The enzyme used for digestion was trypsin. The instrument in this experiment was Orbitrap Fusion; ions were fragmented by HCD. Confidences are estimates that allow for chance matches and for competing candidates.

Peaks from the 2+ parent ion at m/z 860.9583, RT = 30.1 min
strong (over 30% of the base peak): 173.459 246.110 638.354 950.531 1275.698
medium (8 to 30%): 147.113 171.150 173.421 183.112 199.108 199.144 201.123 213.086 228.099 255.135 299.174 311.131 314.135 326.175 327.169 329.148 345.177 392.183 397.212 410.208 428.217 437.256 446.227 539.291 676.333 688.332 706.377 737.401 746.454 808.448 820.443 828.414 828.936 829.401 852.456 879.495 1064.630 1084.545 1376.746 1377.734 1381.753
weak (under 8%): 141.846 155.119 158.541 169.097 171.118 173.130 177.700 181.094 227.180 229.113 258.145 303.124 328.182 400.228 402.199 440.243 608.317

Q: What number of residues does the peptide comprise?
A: Its length is 17 residues.

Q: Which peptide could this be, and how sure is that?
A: SGTVTPDIAAAVSEFKK
Confidence: 0.99

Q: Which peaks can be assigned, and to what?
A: {"y(1)": 147.11, "int TV-CO": 173.13, "int TV-H2O": 183.11, "int TP": 199.11, "int TV": 201.12, "int PD": 213.09, "b(3)-H2O": 228.10, "b(3)": 246.11, "int GTV": 258.15, "int TPD": 314.14, "b(4)-H2O": 327.17, "b(4)": 345.18, "int PDIA": 397.21, "b(5)-H2O": 428.22, "b(5)": 446.23, "y(5)": 638.35, "y(7)": 808.45, "precursor-NH3²⁺": 852.46, "y(8)": 879.50, "y(9)": 950.53, "y(12)": 1275.70, "y(13)": 1376.75}

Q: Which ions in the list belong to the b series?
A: b3, b4 and b5.

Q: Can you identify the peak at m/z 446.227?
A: m/z 446.227, ion b(5), the first 5 residues (SGTVT), charge 1+.